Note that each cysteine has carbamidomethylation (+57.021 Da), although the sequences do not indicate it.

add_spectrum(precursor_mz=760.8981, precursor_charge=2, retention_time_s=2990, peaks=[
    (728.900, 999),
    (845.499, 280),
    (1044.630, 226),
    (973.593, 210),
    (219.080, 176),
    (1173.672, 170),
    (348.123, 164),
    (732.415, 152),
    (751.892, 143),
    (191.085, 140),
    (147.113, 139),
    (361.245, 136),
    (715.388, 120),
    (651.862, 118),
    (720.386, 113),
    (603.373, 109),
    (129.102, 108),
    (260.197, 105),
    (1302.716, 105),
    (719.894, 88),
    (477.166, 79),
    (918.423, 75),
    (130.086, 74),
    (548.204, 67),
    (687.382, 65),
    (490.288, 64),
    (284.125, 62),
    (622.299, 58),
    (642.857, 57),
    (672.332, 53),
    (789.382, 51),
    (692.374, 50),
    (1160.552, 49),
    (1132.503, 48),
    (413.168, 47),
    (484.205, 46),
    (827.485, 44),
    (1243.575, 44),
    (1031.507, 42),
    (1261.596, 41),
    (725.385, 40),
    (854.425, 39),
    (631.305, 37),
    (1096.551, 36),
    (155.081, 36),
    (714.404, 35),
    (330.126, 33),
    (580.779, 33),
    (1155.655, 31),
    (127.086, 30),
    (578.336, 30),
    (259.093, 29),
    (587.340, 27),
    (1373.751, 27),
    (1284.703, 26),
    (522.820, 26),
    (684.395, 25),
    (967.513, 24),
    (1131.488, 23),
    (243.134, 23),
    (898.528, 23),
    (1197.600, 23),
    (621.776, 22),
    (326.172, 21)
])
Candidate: M(+15.99)AEEAKLELETLK
Confidence in the match: very strong, 99%
Modifications: oxidation on M1
Formula: C65H113N15O24S
Calculated mass: 1519.7804 Da
Precursor error: +0.8 ppm
Bonds covered: 12 of 12
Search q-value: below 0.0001
Protein match: SLH domain-containing protein (KIW84_012805, A0A9D5BIE7)
Position in protein: 718-730
Species: Pisum sativum
Neutral mass: 1519.782 Da
Residues whose order the peaks leave open: none
Fragment ions:
- y(1)-H2O, 129.102
- y(1)-NH3, 130.086
- y(1), 147.113
- b(2)-CH4SO, 155.081
- a(2), 191.085
- b(2), 219.080
- internal LE, 243.134
- internal EE, 259.093
- y(2), 260.197
- b(3)-CH4SO, 284.125
- b(3), 348.123
- y(3), 361.245
- b(4)-CH4SO, 413.168
- b(4), 477.166
- b(5)-CH4SO, 484.205
- y(4), 490.288
- y(9)²⁺, 522.820
- b(5), 548.204
- y(10)-H2O²⁺, 578.336
- b(10)²⁺, 580.779
- y(10)²⁺, 587.340
- y(5), 603.373
- b(11)-H2O²⁺, 622.299
- b(11)²⁺, 631.305
- y(11)-H2O²⁺, 642.857
- y(11)²⁺, 651.862
- y(12)²⁺, 687.382
- y(6)-H2O, 714.404
- y(6)-NH3, 715.388
- b(7)-CH4SO, 725.385
- precursor-CH4SO²⁺, 728.900
- y(6), 732.415
- precursor-H2O²⁺, 751.892
- b(7), 789.382
- y(7)-H2O, 827.485
- y(7), 845.499
- b(8)-CH4SO, 854.425
- b(8), 918.423
- b(9)-CH4SO, 967.513
- y(8), 973.593
- b(9), 1031.507
- y(9), 1044.630
- b(10)-CH4SO, 1096.551
- y(10)-H2O, 1155.655
- b(10), 1160.552
- y(10), 1173.672
- b(11)-CH4SO, 1197.600
- b(11), 1261.596
- y(11)-H2O, 1284.703
- y(11), 1302.716
- y(12), 1373.751

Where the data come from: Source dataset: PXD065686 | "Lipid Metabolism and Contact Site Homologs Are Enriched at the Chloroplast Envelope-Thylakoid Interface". Sample from Lathyrus oleraceus. The sample: material: chloroplast membrane fraction; extract: sucrose gradient membrane fraction, in-gel tryptic digest. Digestion protease: trypsin. MS instrument: Orbitrap Eclipse.